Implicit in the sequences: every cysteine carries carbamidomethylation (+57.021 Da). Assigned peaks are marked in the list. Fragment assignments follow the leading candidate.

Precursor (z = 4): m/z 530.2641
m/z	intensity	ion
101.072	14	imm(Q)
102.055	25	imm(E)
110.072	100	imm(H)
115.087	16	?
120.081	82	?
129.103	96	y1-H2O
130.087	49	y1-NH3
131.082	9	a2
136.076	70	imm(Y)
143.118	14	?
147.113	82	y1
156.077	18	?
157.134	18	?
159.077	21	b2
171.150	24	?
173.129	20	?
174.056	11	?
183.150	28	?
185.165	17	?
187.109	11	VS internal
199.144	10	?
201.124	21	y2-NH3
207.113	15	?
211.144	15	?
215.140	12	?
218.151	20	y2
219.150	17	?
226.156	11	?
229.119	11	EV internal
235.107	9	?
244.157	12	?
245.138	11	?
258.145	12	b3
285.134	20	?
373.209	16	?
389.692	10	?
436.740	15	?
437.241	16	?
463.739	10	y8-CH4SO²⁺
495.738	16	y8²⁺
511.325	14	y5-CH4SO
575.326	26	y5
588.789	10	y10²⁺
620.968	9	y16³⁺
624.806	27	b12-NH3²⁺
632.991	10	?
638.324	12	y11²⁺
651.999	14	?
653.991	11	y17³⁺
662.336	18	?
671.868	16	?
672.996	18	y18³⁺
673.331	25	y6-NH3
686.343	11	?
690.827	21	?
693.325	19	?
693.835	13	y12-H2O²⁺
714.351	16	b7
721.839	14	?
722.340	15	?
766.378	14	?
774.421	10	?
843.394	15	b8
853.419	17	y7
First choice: TGVRQGDEVSVHYDPM[+15.9949]IAK - very high
Modifications: oxidation on M16; Chemical formula: C90H144N26O31S; Error: +2.9 ppm; Bonds covered: 11 of 18; Organism: Homo sapiens; Neutral mass: 2117.027 Da; Stretches of unproven order: R4-D7, S10-V11, Y13-D14, P15-I17

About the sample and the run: Sample species: Homo sapiens. Proteomic profiling of purified human hepatocytes and the HepG2 hepatoma cell line. Runs appear to include lysate (L) and trypsin-digest (T) preparations across several sample batches. Recorded for this sample: method: Q Exactive, LC-MS/MS. Fragmentation mode: HCD.